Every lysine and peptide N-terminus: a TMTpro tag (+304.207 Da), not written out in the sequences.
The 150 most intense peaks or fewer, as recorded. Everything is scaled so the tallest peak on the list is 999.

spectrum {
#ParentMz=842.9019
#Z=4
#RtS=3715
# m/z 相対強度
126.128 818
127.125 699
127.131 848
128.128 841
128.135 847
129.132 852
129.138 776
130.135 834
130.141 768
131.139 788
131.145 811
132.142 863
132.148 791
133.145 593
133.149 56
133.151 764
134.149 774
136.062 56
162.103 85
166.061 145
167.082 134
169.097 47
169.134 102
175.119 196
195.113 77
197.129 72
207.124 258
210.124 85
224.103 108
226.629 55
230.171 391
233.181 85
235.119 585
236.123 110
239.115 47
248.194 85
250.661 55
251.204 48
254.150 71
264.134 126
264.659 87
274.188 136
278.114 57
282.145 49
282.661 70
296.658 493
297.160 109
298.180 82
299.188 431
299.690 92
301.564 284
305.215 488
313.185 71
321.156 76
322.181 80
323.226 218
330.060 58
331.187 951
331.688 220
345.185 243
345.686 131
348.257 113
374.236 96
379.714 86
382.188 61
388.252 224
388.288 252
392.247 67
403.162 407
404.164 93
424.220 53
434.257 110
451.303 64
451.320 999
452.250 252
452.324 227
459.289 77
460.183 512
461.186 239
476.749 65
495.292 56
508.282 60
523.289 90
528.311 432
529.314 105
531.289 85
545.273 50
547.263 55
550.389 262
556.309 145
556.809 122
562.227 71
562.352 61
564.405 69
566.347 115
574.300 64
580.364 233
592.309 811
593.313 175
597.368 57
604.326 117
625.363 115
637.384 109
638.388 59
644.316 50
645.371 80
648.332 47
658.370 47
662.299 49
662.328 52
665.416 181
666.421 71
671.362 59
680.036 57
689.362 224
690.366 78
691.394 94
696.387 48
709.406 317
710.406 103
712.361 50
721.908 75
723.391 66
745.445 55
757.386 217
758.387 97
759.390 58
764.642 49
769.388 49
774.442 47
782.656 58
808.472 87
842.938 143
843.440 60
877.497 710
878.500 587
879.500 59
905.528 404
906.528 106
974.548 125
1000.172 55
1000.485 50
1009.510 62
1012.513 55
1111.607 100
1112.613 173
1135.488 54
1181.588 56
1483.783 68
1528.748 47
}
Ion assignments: reporter 126.128; reporter 127.125; reporter 127.131; reporter 128.128; reporter 128.135; reporter 129.132; reporter 129.138; reporter 130.135; reporter 130.141; reporter 131.139; reporter 131.145; reporter 132.142; reporter 132.148; reporter 133.145; reporter 133.149; reporter 133.151; reporter 134.149; int PPS-H2O 264.134; int PPS 282.145; whole tag 305.215; int PFH 382.188; int PPSAA 424.220; y1 451.320; b1 452.250; y1 isotope 452.324; b2-CH4SO 459.289; a2 495.292; b2 523.289; y2-H2O 562.352; y2 580.364; b3-H3PO4 592.309; b3-H3PO4 isotope 593.313; b4-H3PO4 689.362; b4-H3PO4 isotope 690.366; y3-H2O 691.394; y3 709.406; y3 isotope 710.406; y4 808.472; y5 905.528; y5 isotope 906.528; y6-H3PO4 974.548; y10-H3PO4 1483.783
Candidates, best first:
#1 M(ox)AS(ph)PPPSGPPSAAHTPFHQS(ph)PVEEK at M+1, high
Modifications: oxidation on M1, phosphorylation on S3 and phosphorylation on S20
Formula: C130[13C]14H223N33[15N]4O49P2S
Theoretical neutral mass: 3366.5642 Da
Explained intensity: 55%
Source protein: Microtubule-associated protein 1A (Map1a, Q9QYR6)
Location: 989-1013
Taxon: Mus musculus
Observed mass: 3367.578 Da (M+1 peak)
Residues whose order the peaks leave open: S3-S20

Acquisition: The biological source of the sample is Mus musculus. Experimental condition: material: brain. Digestion enzyme: trypsin. Setup: Q Exactive HF, HCD.